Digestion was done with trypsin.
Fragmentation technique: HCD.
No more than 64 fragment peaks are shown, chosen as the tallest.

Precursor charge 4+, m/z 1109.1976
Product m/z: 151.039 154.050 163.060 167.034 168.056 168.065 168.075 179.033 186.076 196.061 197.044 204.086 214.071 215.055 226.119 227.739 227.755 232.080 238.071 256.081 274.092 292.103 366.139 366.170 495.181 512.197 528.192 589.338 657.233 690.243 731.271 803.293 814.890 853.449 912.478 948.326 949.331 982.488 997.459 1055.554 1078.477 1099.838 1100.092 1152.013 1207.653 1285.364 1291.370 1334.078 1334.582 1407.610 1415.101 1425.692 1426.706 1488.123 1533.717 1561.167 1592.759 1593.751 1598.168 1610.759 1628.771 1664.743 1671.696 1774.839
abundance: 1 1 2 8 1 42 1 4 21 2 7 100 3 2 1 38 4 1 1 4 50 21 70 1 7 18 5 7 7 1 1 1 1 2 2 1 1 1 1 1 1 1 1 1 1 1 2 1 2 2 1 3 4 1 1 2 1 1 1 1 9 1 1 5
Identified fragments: 589.338 -> y5 | 853.449 -> y7 +TY | 982.488 -> y8 +E | 168.065 -> HexNAc-2H2O | 186.076 -> HexNAc-H2O | 204.086 -> HexNAc | 274.092 -> NeuAc-H2O | 292.103 -> NeuAc | 366.139 -> HexHexNAc | 512.197 -> HexHexNAcFuc | 528.192 -> Hex2HexNAc | 657.233 -> HexHexNAcNeuAc | 814.890 -> Y1++ | 997.459 -> Y3++ | 1078.477 -> Y4++ | 1425.692 -> Y0 | 1628.771 -> Y1 | 1774.839 -> Y1+Fuc | 1426.706 -> Y0 isotope
Best hit: N(HexNAc5Hex6Fuc1NeuAc3)ESLETYPLTMK with an M+1 precursor
Posterior probability: 90%
Competing matches: -
Mods: an N-glycan of composition HexNAc5Hex6Fuc1NeuAc3 on N1 | Chemical formula: C177H286N22O105S | Monoisotopic mass: 4431.7437 Da | Intensity explained: 75% | Backbone bonds with an ion: 3 of 11 | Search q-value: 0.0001